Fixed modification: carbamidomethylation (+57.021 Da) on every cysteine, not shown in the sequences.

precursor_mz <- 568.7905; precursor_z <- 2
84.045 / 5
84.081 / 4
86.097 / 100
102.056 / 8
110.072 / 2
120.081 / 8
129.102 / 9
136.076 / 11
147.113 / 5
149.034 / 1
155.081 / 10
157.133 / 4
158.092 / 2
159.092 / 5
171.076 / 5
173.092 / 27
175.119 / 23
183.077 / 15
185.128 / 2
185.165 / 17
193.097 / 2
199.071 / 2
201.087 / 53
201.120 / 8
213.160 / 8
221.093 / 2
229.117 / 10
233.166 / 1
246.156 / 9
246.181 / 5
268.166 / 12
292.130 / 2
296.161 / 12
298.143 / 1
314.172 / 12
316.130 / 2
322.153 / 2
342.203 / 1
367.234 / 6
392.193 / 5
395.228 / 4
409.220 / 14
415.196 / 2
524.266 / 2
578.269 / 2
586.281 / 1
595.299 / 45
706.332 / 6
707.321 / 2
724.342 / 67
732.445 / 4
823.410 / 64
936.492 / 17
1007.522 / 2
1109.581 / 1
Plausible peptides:
1) EAIVEWYAR | secure, 99%
Modifications: none; Chemical formula: C53H77N13O15; Matched intensity: 85%; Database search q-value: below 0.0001; Neutral mass: 1135.566 Da; Residues whose order the peaks leave open: none
Peak assignments: 84.045 = immonium E-H2O | 86.097 = immonium L/I | 102.056 = a1 | 136.076 = immonium Y | 157.133 = int. AI-CO | 158.092 = y1-NH3 | 159.092 = immonium W | 173.092 = a2 | 175.119 = y1 | 183.077 = b2-H2O | 185.128 = int. AI | 185.165 = int. IV-CO | 201.087 = b2 | 213.160 = int. IV | 229.117 = int. VE | 246.156 = y2 | 296.161 = b3-H2O | 314.172 = b3 | 316.130 = int. EW | 342.203 = int. IVE | 392.193 = y3-NH3 | 395.228 = b4-H2O | 409.220 = y3 | 415.196 = int. VEW | 578.269 = y4-NH3 | 595.299 = y4 | 706.332 = y5-H2O | 707.321 = y5-NH3 | 724.342 = y5 | 823.410 = y6 | 936.492 = y7 | 1007.522 = y8

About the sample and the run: Sample origin: Microbacterium sp. The sample: strain: HG3. Enzyme: trypsin. Note that the instrument was Q Exactive HF.